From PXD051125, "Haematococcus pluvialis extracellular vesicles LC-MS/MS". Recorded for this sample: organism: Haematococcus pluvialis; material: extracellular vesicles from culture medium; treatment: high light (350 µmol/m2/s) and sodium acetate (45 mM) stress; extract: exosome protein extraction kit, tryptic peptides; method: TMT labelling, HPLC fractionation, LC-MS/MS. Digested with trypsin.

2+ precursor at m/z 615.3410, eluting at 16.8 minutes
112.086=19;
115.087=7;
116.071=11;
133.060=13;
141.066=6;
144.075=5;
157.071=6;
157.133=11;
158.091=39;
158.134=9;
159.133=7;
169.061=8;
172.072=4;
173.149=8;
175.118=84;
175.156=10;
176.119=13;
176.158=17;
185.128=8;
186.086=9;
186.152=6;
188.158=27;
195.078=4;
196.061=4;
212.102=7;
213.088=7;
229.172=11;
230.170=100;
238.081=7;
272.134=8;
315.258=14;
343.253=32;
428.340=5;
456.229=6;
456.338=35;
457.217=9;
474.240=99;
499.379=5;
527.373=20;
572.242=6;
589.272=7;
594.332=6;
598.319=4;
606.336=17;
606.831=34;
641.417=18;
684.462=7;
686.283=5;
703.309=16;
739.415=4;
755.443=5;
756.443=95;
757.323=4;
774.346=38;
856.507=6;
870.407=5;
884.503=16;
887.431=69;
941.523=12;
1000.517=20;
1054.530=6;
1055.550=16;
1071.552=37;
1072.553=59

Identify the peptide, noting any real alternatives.
[+229.1629]-IIANDQGNR (confidence 99%)

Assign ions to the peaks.
230.170 whole tag
474.240 y4
756.443 b5
175.118 y1
887.431 y8
158.091 y1-NH3
774.346 y7
456.338 b2
606.831 precursor-NH3(2+)
343.253 b1
527.373 b3
112.086 immonium R-NH3
641.417 b4
606.336 precursor-H2O(2+)
703.309 y6
884.503 b6
315.258 a1
941.523 b7
157.133 int(IA-CO)
457.217 y4-NH3
186.086 int(AN)
272.134 y2-NH3
185.128 int(IA)
589.272 y5
456.229 y4-H2O
856.507 a6
572.242 y5-NH3
870.407 y8-NH3
499.379 a3
144.075 int(GN-CO)
428.340 a2
686.283 y6-NH3
172.072 int(GN)
757.323 y7-NH3
739.415 b5-NH3

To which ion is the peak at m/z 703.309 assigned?
At m/z 703.309: y6, corresponding to the last 6 residues (NDQGNR), charge 1+.

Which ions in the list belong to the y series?
y1, y4, y5, y6, y7 and y8.

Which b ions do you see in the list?
b1, b2, b3, b4, b5, b6 and b7.